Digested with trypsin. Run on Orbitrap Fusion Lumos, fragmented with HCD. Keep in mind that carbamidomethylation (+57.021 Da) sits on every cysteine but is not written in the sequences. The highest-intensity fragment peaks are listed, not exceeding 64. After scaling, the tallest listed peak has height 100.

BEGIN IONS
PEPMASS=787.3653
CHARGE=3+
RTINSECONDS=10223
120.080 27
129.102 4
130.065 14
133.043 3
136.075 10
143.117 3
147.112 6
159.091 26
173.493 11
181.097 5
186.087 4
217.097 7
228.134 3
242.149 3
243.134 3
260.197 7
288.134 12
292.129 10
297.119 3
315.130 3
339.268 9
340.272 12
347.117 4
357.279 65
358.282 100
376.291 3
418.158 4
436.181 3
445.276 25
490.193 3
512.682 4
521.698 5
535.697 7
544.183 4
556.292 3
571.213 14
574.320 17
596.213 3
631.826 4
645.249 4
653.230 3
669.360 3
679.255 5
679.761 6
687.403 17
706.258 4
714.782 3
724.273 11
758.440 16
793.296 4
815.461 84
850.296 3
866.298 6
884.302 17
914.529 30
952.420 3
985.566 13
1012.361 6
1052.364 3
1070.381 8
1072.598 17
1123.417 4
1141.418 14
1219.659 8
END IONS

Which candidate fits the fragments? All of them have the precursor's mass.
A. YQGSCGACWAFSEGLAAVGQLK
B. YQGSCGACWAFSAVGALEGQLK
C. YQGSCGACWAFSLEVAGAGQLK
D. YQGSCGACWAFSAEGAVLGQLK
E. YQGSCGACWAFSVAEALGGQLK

B; YQGSCGACWAFSAVGALEGQLK.

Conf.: high
Peak annotations: 147.11 y1 | 260.20 y2 | 445.28 y4 | 574.32 y5 | 687.40 y6 | 758.44 y7 | 815.46 y8 | 914.53 y9 | 985.57 y10 | 1072.60 y11 | 1219.66 y12 | 292.13 b2 | 436.18 b4 | 596.21 b5 | 653.23 b6 | 724.27 b7 | 884.30 b8 | 1070.38 b9 | 1141.42 b10 | 129.10 y1-H2O | 706.26 b7-H2O | 866.30 b8-H2O | 1052.36 b9-H2O | 1123.42 b10-H2O | 186.09 int. QG | 228.13 int. AVG | 242.15 int. QL | 243.13 int. LE | 297.12 int. EGQ-H2O | 315.13 int. EGQ | 347.12 int. CW | 120.08 immonium F | 133.04 immonium C(cam) | 136.08 immonium Y | 159.09 immonium W